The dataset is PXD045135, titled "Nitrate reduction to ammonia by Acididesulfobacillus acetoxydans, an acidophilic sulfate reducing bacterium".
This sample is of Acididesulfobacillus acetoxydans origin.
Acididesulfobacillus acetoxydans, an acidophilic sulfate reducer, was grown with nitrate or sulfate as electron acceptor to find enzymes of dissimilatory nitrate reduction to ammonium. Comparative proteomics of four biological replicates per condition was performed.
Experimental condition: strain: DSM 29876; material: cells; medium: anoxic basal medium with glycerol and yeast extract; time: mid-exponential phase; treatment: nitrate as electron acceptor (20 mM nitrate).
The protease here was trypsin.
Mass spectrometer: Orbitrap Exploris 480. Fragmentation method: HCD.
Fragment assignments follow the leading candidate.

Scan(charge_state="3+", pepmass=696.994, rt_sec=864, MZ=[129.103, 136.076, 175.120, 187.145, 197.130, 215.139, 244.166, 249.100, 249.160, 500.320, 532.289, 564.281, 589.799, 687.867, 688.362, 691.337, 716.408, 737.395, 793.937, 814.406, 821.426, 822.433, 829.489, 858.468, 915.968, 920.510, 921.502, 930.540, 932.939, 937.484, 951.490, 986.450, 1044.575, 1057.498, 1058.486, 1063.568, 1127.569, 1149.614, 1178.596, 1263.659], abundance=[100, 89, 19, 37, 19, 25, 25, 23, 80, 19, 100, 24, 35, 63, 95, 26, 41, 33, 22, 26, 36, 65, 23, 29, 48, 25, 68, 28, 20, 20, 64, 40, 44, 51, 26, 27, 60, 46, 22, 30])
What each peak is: 129.103 (y(1)-H2O); 136.076 (imm. Y); 249.160 (a(2)); 814.406 (y(8)); 986.450 (y(10)); 1057.498 (y(11))
Sequences that fit:
1. YIDNANGNGLAGN[Deamidated]GLHESGSK (60%)
2. something else (40%)
Precursor neutral mass: 2087.960 Da